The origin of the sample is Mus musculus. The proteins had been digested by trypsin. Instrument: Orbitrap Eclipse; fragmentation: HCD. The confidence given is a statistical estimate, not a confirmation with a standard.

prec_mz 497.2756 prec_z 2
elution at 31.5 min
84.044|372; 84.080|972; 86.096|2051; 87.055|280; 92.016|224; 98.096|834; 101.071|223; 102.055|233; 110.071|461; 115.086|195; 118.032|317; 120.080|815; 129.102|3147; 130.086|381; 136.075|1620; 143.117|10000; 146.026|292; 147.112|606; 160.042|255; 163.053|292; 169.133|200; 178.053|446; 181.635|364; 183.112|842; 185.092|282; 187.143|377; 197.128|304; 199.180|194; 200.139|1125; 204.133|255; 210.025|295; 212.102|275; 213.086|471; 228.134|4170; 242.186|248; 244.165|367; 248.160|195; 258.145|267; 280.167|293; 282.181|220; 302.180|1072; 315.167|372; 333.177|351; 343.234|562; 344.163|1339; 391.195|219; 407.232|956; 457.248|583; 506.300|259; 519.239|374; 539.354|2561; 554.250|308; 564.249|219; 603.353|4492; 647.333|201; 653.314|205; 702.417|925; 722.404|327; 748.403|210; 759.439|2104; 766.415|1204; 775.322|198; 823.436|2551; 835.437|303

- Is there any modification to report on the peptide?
  Yes; carbamidomethylation on the N-terminus and oxidation on M6.

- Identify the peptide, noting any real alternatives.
  (cam)-IGYPVM(ox)IK (probable, 85%)

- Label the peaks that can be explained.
  84.080: imm K-NH3, 86.096: imm L/I, 129.102: y1-H2O, 130.086: y1-NH3, 136.075: imm Y, 143.117: a1, 147.112: y1, 169.133: internal PV-CO, 197.128: internal PV, 200.139: a2, 228.134: b2, 242.186: y2-H2O, 302.180: y5^2, 343.234: y3-CH4SO, 344.163: internal PVM(ox), 391.195: b3, 407.232: y3, 457.248: internal PVM(ox)I, 506.300: y4, 539.354: y5-CH4SO, 603.353: y5, 702.417: y6-CH4SO, 759.439: y7-CH4SO, 766.415: y6, 823.436: y7

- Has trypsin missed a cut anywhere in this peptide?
  No missed cleavages.

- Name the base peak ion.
  The identity of the m/z 143.117 peak is a1: the first residue (I), charge 1+, minus CO.